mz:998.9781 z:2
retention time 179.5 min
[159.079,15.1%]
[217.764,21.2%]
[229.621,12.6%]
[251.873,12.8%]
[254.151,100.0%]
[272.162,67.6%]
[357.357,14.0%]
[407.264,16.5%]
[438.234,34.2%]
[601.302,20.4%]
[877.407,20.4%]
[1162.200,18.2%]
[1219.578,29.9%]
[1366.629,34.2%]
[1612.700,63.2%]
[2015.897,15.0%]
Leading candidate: ASLLDMFDQVFEYSFGK
Probability correct: 0.99
PTMs: none | Formula: C93H133N19O28S | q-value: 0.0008 | From protein: N-acylglucosamine 2-epimerase (NEMVEDRAFT_v1g230044, A7SET6) | Position in protein: 331-347 | Precursor neutral mass: 1995.942 Da | Residues the ladder does not order: A1-S2, D5-M6, D8-V10, F11-E12, S14-K17
Peak labels:
[159.079,15.1%] <b(2)>
[217.764,21.2%] <unknown>
[229.621,12.6%] <unknown>
[251.873,12.8%] <unknown>
[254.151,100.0%] <b(3)-H2O>
[272.162,67.6%] <b(3)>
[357.357,14.0%] <unknown>
[407.264,16.5%] <unknown>
[438.234,34.2%] <y(4)>
[601.302,20.4%] <y(5)>
[877.407,20.4%] <y(7)>
[1162.200,18.2%] <unknown>
[1219.578,29.9%] <y(10)>
[1366.629,34.2%] <y(11)>
[1612.700,63.2%] <y(13)>
[2015.897,15.0%] <unknown>

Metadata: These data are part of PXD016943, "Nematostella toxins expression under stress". Sample source (organism): Nematostella vectensis. The peptides come from proteins digested with trypsin. Instrument: Q Exactive; fragmentation: HCD.